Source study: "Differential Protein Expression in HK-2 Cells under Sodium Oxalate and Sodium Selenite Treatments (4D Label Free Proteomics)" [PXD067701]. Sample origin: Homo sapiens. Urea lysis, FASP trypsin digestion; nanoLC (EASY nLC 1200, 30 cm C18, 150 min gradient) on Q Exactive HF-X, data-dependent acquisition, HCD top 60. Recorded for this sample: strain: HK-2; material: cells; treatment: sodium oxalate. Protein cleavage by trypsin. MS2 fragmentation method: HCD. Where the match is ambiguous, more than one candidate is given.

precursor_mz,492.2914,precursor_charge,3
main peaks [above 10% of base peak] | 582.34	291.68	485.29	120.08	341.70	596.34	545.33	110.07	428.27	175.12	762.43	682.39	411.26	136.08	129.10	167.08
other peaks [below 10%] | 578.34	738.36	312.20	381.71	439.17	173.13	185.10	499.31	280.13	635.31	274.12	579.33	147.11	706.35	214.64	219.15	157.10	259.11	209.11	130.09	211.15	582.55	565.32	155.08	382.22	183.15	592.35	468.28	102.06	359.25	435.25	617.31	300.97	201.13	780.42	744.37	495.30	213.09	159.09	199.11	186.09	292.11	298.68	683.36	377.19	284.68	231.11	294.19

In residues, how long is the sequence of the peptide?
It has 15 residues.

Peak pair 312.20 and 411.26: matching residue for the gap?
The gap equals 99.06 and corresponds to valine (V), which has a residue mass of 99.07.

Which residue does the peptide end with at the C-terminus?
The residue is arginine (R).

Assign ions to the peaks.
mz,ion
175.12,y1 +R
428.27,y4 +GPV
214.64,y4 2+
485.29,y5 +G
582.34,y6 +P
291.68,y6 2+
199.11,b2 +TP
312.20,b3 +I
411.26,b4 +V
468.28,b5 +G
596.34,b6 +Q
780.42,b8 +PS
565.32,y6-NH3
294.19,b3-H2O
578.34,b6-H2O
579.33,b6-NH3
762.43,b8-H2O
129.10,internal VG-CO
155.08,internal PG
157.10,internal VG
167.08,internal PS-H2O
173.13,internal SI-CO
183.15,internal PI-CO
185.10,internal PS
186.09,internal GQ
201.13,internal SI
211.15,internal PI
495.30,internal PIVGQ
592.35,internal PIVGQP

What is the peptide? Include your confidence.
TPIVGQPSIPGGPVR
How sure: 0.99

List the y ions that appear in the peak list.
y1, y4, y5 and y6.

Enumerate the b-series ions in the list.
b2, b3, b4, b5, b6 and b8.

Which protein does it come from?
Alpha-2-HS-glycoprotein (AHSG, P12763, Bos taurus), residues 334 to 348.